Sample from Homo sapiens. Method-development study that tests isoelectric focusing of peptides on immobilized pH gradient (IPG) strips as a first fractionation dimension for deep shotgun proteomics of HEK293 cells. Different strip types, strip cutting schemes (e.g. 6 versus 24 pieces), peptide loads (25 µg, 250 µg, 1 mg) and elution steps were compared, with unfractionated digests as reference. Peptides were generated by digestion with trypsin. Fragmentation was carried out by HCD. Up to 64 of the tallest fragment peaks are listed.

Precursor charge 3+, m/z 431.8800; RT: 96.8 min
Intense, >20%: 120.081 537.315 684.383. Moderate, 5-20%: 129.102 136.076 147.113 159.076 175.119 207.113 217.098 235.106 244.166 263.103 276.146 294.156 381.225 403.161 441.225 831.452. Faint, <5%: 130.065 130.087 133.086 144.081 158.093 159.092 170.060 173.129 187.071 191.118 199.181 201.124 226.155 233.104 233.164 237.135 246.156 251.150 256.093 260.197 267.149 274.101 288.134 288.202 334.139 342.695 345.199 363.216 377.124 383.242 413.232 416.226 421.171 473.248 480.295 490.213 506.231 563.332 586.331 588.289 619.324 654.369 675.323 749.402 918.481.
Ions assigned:
imm(F)	120.081
y1-18	129.102
y1-17	130.087
y1	147.113
int(AS)	159.076
int(DA)	187.071
y3^2	191.118
int(SF-28)	207.113
int(SF-18)	217.098
y2-18	226.155
int(SF)	235.106
int(VH)	237.135
y2	244.166
int(GVH)	294.156
y6^2	342.695
y3-18	363.216
y3	381.225
y7^2	416.226
int(DASF)	421.171
int(FGVH)	441.225
y4	480.295
y5	537.315
y6	684.383
y7	831.452
y8	918.481
Sequences that fit:
1) [+42.0106]-FDASFFGVHPK, probability 0.99
Modifications: acetylation on the N-terminus | Monoisotopic mass: 1292.6190 Da | Matched intensity: 69% | Organism: Homo sapiens | Precursor neutral mass: 1292.618 Da | Stretches of unproven order: F1-A3